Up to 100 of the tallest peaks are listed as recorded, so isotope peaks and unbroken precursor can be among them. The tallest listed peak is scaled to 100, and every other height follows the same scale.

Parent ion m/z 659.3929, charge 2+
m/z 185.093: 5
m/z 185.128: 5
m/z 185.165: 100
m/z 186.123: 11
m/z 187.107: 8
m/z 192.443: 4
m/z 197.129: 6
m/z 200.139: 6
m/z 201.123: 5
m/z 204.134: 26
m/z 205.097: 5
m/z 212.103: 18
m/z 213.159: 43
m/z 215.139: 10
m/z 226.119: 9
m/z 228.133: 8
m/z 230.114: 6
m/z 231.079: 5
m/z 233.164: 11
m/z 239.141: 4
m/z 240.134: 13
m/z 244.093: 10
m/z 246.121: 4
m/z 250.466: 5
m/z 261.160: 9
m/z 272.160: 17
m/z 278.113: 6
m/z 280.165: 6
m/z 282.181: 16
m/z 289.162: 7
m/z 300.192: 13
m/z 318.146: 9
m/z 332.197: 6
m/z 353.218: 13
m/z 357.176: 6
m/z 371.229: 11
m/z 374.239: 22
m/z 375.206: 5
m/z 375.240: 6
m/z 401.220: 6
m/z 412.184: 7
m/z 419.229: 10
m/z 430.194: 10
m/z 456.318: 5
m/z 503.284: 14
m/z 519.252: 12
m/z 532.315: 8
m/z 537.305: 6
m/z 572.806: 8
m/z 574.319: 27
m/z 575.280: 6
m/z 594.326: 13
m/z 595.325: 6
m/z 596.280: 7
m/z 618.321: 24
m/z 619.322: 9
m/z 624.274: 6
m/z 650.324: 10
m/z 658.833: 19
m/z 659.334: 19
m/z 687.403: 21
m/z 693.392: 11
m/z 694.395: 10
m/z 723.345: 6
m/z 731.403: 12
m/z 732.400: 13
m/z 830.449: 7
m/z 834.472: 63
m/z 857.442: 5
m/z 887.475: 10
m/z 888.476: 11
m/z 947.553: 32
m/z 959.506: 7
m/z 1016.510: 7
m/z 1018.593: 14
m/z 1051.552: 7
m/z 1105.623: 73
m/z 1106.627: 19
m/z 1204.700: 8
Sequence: IVSAIFLAENIK
Reliability: 99%
Modifications: none
Chemical formula: C62H104N14O17
Share of listed intensity explained: 56%
Backbone bonds with an ion: 9 of 11
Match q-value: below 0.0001
Protein: Hydrogenase, putative (CT0474, Q8KF58)
Location: 4-15
Protein's organism: Chlorobaculum tepidum
Neutral mass: 1316.771 Da
Residues whose order the peaks leave open: N10-K12
Fragment annotation: 185.128 -> internal AI, 185.165 -> a(2)+, 187.107 -> internal VS, 200.139 -> internal NI-CO, 213.159 -> b(2)+, 228.133 -> internal NI, 233.164 -> internal IF-CO, 244.093 -> internal EN, 261.160 -> internal IF, 272.160 -> internal SAI, 282.181 -> b(3)-H2O+, 300.192 -> b(3)+, 332.197 -> internal AIF, 353.218 -> b(4)-H2O+, 357.176 -> internal ENI, 371.229 -> b(4)+, 374.239 -> y(3)+, 375.240 -> y(3)+ M+1, 419.229 -> internal SAIF, 503.284 -> y(4)+, 574.319 -> y(5)+, 687.403 -> y(6)+, 834.472 -> y(7)+, 947.553 -> y(8)+, 1018.593 -> y(9)+, 1105.623 -> y(10)+, 1106.627 -> y(10)+ M+1, 1204.700 -> y(11)+

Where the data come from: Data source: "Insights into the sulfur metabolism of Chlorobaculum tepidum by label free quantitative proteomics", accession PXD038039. Sample organism: Chlorobaculum tepidum TLS. The sample: material: whole cell lysate; time: 20 hours post incubation. Proteins were digested with trypsin. Fragmented by HCD.